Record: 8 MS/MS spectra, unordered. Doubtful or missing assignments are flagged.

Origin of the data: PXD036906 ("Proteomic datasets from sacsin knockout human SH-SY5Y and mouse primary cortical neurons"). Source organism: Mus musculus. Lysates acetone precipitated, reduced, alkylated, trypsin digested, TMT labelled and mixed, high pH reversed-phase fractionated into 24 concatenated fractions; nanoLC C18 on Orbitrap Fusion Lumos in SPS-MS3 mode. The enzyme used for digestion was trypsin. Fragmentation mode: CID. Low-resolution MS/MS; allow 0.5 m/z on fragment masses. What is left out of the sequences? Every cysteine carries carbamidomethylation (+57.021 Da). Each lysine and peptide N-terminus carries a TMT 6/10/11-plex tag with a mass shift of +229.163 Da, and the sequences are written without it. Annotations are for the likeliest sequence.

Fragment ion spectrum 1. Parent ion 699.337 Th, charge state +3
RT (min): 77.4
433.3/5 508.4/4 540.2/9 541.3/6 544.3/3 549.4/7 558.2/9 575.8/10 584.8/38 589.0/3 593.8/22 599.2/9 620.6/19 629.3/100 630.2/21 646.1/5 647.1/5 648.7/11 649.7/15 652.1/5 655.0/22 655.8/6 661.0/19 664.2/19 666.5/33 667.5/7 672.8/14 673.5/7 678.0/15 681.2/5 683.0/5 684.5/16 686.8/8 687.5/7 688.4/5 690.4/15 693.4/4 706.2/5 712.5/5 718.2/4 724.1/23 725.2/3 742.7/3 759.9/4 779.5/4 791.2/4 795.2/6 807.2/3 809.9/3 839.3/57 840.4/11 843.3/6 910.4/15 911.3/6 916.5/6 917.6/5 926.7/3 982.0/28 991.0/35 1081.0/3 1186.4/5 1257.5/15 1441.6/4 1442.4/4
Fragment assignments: 629.3 [b12++], 839.3 [y8+], 584.8 [b11-H2O++], 991.0 [b19++], 982.0 [b19-H2O++], 593.8 [b11++], 910.4 [y9+], 1257.5 [b12+], 678.0 [b13++], 840.4 [y8+ isotope], 558.2 [y5+], 540.2 [y5-H2O+], 911.3 [y9+ isotope], 1186.4 [b11+], 1441.6 [b14+], 1442.4 [b14+ isotope], 544.3 [b4+]
Sequences that fit: {"LGGSPTN(deam)GNSAAPSPPESEP": "likely, 80%", "LGGSPTNGN(deam)SAAPSPPESEP": "long shot, 5%"}
The peaks do not settle the modification site.
From protein: Diphosphoinositol polyphosphate phosphohydrolase 3-alpha (Nudt10, P0C027)

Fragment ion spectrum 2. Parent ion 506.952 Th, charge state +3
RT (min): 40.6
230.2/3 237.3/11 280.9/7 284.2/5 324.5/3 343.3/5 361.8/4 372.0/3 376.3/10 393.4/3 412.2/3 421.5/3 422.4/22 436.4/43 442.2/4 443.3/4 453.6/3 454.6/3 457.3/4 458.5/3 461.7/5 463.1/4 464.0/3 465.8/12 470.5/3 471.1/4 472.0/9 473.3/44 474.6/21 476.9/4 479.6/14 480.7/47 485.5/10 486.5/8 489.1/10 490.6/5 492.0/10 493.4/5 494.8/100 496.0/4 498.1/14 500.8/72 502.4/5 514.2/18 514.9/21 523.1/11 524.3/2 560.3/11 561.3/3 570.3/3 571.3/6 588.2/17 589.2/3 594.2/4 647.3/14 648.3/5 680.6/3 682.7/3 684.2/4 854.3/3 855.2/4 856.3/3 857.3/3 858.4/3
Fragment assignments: 500.8 [precursor-H2O+++], 473.3 [y2+], 436.4 [b5++], 514.2 [b7-H2O++], 588.2 [b3+], 647.3 [y4+], 479.6 [b6++], 465.8 [y6++], 560.3 [y3+], 237.3 [y2++], 523.1 [b7++], 376.3 [y1+], 648.3 [y4+ isotope], 561.3 [y3+ isotope], 589.2 [b3+ isotope]
Sequences that fit: {"ETQPWSSPK with an M+1 precursor": "near certain, 98%"}
From protein: Neurofibromin (Nf1, Q04690)

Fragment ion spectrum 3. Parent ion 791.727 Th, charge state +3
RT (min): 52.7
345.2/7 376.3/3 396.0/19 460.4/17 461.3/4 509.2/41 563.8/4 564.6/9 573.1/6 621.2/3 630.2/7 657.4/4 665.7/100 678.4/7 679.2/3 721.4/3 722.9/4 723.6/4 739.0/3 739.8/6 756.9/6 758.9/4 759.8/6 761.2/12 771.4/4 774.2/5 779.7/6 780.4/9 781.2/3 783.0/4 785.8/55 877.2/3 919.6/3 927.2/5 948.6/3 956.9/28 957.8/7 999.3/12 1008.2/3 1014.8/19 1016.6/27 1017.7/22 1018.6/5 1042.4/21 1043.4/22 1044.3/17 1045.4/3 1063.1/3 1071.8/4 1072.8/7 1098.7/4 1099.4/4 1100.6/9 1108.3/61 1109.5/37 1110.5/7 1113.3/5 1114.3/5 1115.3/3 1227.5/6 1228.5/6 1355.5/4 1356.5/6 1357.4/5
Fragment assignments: 665.7 [y8++], 509.2 [y5++], 956.9 [y12++], 1016.6 [y5+], 1017.7 [y5+ isotope], 1042.4 [b6+], 396.0 [y3++], 460.4 [b2+ or y4++], 780.4 [b4+], 345.2 [b1+], 678.4 [b9++], 630.2 [y7++], 1227.5 [b8+], 1113.3 [b7+], 1355.5 [b9+], 722.9 [y9++], 376.3 [y1+], 919.6 [y4+]
Sequences that fit: {"DDCCFDANQPEGKK with an M+2 precursor": "likely, 75%", "DDCCFDAN(deam)QPEGKK with an M+1 precursor": "long shot, 20%"}
Deamidation and a 13C precursor both add about 1 Da.
From protein: Disintegrin and metalloproteinase domain-containing protein 10 (Adam10, O35598)

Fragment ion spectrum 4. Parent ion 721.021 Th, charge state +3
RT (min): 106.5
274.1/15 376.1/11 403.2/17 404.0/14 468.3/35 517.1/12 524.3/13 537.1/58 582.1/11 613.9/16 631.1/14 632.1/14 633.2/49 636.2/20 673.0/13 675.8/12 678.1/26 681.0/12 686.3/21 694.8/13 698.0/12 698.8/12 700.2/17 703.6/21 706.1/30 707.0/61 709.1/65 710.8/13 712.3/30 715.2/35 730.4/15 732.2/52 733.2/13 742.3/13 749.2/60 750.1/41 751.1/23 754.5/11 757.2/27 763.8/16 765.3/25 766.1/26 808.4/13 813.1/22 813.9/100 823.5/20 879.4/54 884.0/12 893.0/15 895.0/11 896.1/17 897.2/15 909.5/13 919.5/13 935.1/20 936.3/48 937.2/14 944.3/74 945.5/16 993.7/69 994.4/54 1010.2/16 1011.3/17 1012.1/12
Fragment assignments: 813.9 [b11-H2O++], 944.3 [b13++], 993.7 [b14++], 749.2 [b4+], 879.4 [b12++], 732.2 [y6+], 633.2 [b8++], 636.2 [b3+], 403.2 [y3+], 274.1 [y2+], 733.2 [y6+ isotope]
Sequences that fit: {"ENYIWSQDYTDLEVR with an M+1 precursor": "near certain, 99%"}
From protein: NudC domain-containing protein 3 (Nudcd3, Q8R1N4)

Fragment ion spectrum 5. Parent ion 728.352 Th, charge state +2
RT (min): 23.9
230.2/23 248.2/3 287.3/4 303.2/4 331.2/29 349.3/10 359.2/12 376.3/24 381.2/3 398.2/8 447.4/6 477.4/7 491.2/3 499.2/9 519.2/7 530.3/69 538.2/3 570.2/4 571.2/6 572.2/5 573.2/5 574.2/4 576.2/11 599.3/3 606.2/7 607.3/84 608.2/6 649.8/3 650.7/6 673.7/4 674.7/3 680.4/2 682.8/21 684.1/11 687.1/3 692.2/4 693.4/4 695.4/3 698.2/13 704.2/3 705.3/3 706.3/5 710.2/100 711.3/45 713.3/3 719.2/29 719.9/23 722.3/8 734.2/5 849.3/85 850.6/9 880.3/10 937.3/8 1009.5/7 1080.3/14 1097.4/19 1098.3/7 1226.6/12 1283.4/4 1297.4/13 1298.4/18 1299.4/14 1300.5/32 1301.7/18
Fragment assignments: 849.3 [b5+], 607.3 [y3+], 719.2 [precursor-H2O++], 331.2 [a1+], 376.3 [y1+], 1097.4 [y7+], 1080.3 [b7+], 359.2 [b1+], 850.6 [y5+], 937.3 [y6+], 722.3 [y4+], 606.2 [b3+], 519.2 [b2+], 1098.3 [y7+ isotope], 1009.5 [b6+], 608.2 [y3+ isotope], 447.4 [y2+], 734.2 [b4+], 706.3 [a4+], 705.3 [y4-NH3+], 704.2 [y4-H2O+], 491.2 [a2+]
Sequences that fit: {"ECSQDCAK": "near certain, 99%"}
From protein: Proenkephalin-A (Penk, P22005)
Peptide ends: one end was not made by the enzyme

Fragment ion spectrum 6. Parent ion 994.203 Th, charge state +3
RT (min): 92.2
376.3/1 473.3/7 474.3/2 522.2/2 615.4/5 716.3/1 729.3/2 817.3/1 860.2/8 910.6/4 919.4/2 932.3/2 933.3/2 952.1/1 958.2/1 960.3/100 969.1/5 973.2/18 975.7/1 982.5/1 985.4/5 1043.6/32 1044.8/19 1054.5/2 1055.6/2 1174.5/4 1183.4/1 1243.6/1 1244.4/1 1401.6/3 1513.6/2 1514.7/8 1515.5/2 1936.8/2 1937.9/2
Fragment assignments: 960.3 [b18-H2O++], 1043.6 [y8+], 860.2 [b16-H2O++], 473.3 [a3+], 615.4 [y4+], 969.1 [b18++], 910.6 [b17-H2O++], 729.3 [b5+]
Sequences that fit: {"AAEEVPPPSEGLASTATVPETTPAAK with an M+1 precursor": "very likely, 90%"}
From protein: Protein CASC3 (Casc3, Q8K3W3)

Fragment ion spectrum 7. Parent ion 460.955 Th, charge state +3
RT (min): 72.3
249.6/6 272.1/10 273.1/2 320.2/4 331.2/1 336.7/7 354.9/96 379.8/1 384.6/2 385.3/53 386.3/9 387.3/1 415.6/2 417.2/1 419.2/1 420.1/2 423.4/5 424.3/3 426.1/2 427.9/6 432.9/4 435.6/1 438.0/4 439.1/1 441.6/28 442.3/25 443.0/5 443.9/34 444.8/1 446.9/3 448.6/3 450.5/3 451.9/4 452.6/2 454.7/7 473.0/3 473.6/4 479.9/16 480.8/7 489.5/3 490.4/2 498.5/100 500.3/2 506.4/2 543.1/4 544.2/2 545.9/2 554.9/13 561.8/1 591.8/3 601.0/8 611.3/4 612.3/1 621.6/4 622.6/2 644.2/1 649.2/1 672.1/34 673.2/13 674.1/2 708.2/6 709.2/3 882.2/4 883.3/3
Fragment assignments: 498.5 [b7++], 354.9 [y6++], 385.3 [b5++ or y3+], 672.1 [b4+], 441.6 [b6++], 554.9 [b8++], 673.2 [b4+ isotope], 272.1 [y2+], 708.2 [y6+], 543.1 [b3+], 611.3 [y5+], 709.2 [y6+ isotope], 612.3 [y5+ isotope]
Sequences that fit: {"ALEEPLLLPR with an M+1 precursor": "near certain, 98%"}
From protein: Adhesion G protein-coupled receptor L1 (Adgrl1, Q80TR1)

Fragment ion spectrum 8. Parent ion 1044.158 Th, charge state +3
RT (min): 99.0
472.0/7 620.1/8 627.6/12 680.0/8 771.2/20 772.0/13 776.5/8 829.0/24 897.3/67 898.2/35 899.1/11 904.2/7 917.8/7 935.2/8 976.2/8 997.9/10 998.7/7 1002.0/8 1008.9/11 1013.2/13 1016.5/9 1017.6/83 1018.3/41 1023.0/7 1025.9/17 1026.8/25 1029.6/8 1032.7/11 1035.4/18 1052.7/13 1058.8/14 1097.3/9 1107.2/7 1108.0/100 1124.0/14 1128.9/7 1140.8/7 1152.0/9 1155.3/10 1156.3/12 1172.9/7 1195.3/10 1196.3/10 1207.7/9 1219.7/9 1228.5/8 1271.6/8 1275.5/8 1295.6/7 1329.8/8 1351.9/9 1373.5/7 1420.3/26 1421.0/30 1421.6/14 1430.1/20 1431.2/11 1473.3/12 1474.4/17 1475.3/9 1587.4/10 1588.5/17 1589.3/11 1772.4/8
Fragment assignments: 897.3 [y8+], 898.2 [y8+ isotope], 1420.3 [b23-H2O++], 1156.3 [b18-H2O++], 1016.5 [b15++], 620.1 [b3+], 935.2 [b14++], 1023.0 [y18-H2O++]
Sequences that fit: {"ECTMDLSEFMNPSPYTVPQEASLPR with an M+2 precursor": "long shot, 15%", "ECTMDLSEFMNPSPYTVPQ(deam)EASLPR with an M+1 precursor": "long shot, 10%", "ECTMDLSEFMN(deam)PSPYTVPQEASLPR with an M+1 precursor": "long shot, 10%"}
Deamidation and a 13C precursor both add about 1 Da.